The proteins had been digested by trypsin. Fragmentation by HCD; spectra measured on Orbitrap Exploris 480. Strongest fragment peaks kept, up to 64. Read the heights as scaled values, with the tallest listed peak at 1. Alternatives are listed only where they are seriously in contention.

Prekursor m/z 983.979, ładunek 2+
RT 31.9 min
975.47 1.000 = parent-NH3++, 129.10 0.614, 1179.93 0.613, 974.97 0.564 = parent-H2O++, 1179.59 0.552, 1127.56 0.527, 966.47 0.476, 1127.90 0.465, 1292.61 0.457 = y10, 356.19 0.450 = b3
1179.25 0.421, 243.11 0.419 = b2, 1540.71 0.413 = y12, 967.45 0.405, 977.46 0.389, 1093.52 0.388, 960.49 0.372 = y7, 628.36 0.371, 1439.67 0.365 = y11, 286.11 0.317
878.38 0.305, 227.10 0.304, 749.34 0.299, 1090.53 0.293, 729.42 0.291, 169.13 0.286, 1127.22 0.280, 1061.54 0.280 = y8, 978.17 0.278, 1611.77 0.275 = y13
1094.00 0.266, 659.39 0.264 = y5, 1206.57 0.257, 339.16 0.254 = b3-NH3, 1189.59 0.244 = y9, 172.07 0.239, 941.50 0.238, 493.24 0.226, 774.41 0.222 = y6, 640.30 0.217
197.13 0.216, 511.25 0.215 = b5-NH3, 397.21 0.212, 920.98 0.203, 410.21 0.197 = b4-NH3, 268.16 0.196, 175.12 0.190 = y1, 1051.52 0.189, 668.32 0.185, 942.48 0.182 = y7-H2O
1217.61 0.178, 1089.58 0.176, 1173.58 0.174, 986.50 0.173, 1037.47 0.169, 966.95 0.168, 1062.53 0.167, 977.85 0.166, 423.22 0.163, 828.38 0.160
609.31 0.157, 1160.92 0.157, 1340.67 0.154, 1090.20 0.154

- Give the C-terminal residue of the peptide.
  R, that is, arginine.

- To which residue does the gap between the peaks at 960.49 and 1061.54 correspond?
  Observed difference: 101.05. Matching residue: threonine (T). Residue mass: 101.05.

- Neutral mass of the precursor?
  That works out to 1965.943 Da: (m/z − 1.00728) × 2.

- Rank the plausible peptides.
  #1 QNLATFCQTWDEKQVR (0.99)

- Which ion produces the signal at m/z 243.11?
  m/z 243.11 is due to b2, that is, the first 2 residues (QN), charge 1+.